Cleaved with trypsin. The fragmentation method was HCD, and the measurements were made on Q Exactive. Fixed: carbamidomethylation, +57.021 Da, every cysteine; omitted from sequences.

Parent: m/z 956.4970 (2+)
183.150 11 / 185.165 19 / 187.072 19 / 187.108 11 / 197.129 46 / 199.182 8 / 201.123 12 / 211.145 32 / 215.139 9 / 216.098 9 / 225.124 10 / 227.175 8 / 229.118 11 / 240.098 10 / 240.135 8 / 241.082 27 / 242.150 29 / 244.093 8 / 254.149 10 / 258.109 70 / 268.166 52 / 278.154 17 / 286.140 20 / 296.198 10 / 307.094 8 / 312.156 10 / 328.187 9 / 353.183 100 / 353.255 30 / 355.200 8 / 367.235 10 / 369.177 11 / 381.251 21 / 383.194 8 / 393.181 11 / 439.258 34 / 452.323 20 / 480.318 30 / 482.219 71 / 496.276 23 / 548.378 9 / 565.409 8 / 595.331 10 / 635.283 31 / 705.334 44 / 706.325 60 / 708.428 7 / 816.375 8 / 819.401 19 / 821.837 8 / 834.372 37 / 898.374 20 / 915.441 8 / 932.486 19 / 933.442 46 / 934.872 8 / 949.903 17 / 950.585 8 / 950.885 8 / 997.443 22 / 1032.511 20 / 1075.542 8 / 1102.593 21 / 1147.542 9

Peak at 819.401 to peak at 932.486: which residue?
Delta = 113.085; match: leucine or isoleucine (L/I) (residue mass 113.084).

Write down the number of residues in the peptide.
Residues: 18.

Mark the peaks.
278.15: y2
393.18: y3
635.28: y6
706.33: y7
819.40: y8
932.49: y9
1102.59: y11
225.12: b2
353.18: b3
197.13: a2
244.09: int(GAD)

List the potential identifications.
(-17.03)-QIQEINTGILIANGADMK
Confidence: high, 99%

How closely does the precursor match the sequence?
The mass error is +1.2 ppm, as the calculated m/z is 956.4959.

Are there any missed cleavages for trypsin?
No.